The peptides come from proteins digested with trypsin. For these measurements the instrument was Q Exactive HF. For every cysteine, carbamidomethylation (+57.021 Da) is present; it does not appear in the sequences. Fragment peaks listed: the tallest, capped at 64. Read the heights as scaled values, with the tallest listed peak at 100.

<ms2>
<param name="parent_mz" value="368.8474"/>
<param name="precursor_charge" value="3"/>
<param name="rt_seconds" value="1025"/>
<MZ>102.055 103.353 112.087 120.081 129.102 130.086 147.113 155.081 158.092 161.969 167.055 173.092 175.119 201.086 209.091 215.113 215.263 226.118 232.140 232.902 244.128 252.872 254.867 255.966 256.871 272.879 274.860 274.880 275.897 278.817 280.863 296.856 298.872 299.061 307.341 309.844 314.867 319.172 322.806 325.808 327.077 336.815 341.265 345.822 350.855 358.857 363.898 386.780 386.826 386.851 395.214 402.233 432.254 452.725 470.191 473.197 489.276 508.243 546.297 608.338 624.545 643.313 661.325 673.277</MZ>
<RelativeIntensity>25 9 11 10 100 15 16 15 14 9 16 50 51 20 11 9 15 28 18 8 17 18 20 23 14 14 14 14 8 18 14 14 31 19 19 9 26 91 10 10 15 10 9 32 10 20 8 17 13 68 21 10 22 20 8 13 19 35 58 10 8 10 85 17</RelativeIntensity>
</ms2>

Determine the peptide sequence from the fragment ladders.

With a charge of 3+, the precursor at m/z 368.8474 amounts to 1103.520 Da as a neutral molecule.

The y ions, taken from the C-terminus, build up from water plus a proton (19.018):
y1 175.119: +156.101 = R
y2 232.140: +57.021 = G
y3 319.172: +87.032 = S
y4 432.254: +113.082 = L/I
y5 489.276: +57.022 = G
y6 546.297: +57.021 = G
y7 661.325: +115.028 = D
Step from the final y ion to the whole peptide (MH+): 443.20 = a gap, left open

b ions: N-terminus first, starting mass one proton (1.007):
b2 201.086: +200.079 = maybe A + E; order not shown
b(n) 673.277: +472.191 = a gap, left open

Joining the ladders at b 201.086 and y 661.325: 243.12 = maybe D + K, or R + S; order not shown

Sequence with mass gaps: [200.079][243.12]DGGLSGR. I and L are not distinguished.

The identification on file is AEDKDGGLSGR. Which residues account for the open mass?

The gap of 200.079 is AE, calculated 200.080.
The gap of 243.12 is DK, calculated 243.122.
The peptide's calculated mass is 1103.521 Da.

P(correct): 99%
Annotation: 102.055 = Imm-E, 112.087 = Imm-R-17, 158.092 = y(1)-17, 173.092 = a(2), 175.119 = y(1), 201.086 = b(2), 215.113 = y(2)-17, 232.140 = y(2), 319.172 = y(3), 395.214 = y(8)^2, 432.254 = y(4), 452.725 = y(9)^2, 489.276 = y(5), 508.243 = y(10)-18^2, 546.297 = y(6), 643.313 = y(7)-18, 661.325 = y(7), 673.277 = b(7)